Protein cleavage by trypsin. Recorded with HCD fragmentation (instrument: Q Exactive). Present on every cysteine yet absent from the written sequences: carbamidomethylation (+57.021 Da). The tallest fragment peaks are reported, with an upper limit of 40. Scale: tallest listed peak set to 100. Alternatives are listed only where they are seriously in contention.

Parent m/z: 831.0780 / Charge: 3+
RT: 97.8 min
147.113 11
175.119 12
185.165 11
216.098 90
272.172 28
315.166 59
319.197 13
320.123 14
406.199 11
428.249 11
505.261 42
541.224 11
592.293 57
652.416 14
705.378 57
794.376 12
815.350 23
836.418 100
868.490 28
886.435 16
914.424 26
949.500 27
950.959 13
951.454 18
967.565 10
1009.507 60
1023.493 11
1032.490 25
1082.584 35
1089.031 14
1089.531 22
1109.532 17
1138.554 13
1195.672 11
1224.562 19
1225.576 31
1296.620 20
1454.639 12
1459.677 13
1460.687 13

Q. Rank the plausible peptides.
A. TNVLYELAQYASEPTEHEQLR (0.99)

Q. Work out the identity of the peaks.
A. 175.119 is y1, 216.098 is b2, 315.166 is b3, 406.199 is int. LYE, 428.249 is b4, 505.261 is y8 2+, 794.376 is y13 2+, 886.435 is y15 2+, 950.959 is y16 2+, 951.454 is y16 2+ isotope, 1009.507 is y8, 1023.493 is y17-H2O 2+, 1032.490 is y17 2+, 1089.031 is y18 2+, 1089.531 is y18 2+ isotope, 1138.554 is y9, 1225.576 is y10, 1296.620 is y11, 1459.677 is y12, 1460.687 is y12 isotope
Probable second peptide in the scan: FGDFIDVSEGPLIPR (2+, m/z 831.43): 272.172 is y2, 320.123 is b3, 652.416 is y6, 868.490 is y8, 1082.584 is y10, 1195.672 is y11